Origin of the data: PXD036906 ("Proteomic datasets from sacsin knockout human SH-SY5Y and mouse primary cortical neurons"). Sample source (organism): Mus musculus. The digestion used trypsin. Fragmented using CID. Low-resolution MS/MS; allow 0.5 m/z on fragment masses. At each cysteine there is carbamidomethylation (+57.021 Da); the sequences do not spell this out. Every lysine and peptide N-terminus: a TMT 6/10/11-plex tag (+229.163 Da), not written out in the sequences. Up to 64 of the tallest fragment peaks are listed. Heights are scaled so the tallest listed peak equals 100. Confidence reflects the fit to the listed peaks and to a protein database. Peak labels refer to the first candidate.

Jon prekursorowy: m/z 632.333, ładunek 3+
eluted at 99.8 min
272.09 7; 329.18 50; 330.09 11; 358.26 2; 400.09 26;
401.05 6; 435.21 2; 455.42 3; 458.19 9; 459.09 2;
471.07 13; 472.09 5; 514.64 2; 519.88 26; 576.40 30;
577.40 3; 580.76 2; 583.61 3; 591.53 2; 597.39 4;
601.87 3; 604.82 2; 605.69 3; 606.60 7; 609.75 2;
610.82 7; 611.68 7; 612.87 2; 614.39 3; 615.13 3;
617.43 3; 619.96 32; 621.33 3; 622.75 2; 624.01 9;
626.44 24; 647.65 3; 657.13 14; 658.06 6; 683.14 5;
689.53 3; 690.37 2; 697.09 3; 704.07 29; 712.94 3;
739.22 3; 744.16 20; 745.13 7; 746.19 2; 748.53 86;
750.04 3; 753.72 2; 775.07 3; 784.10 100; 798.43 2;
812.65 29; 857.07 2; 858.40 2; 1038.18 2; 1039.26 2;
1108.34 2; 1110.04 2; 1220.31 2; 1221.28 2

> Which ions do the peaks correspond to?
y2 +PR	272.09
y3 +G	329.18
y4 +A	400.09
y5 +A	471.07
y6 +W	657.13
y7 +S	744.16
y11^2	606.60
b2 +EV	458.19
b5 +PAG	683.14
b8^2 +PEE	519.88
b9^2 +L	576.40
b10^2 +S	619.96
b11^2 +W	712.94
b12^2 +A	748.53
b13^2 +A	784.10
b14^2 +G	812.65
b10-H2O^2	610.82
b11-H2O^2	704.07
y4 isotope	401.05
b2 isotope	459.09
y5 isotope	472.09
y6 isotope	658.06
y7 isotope	745.13

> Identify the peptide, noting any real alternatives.
EVPAGPEELSWAAGPR
Probability: 99%

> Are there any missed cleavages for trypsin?
No missed cleavages.

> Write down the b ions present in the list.
b2, b5, b8, b9, b10, b11, b12, b13 and b14.

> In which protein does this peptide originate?
ATP-binding cassette sub-family B member 6 (Abcb6, Q9DC29), residues 54 to 69.

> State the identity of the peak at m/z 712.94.
mz=712.94; ion=b11^2; description=the first 11 residues (EVPAGPEELSW), charge 2+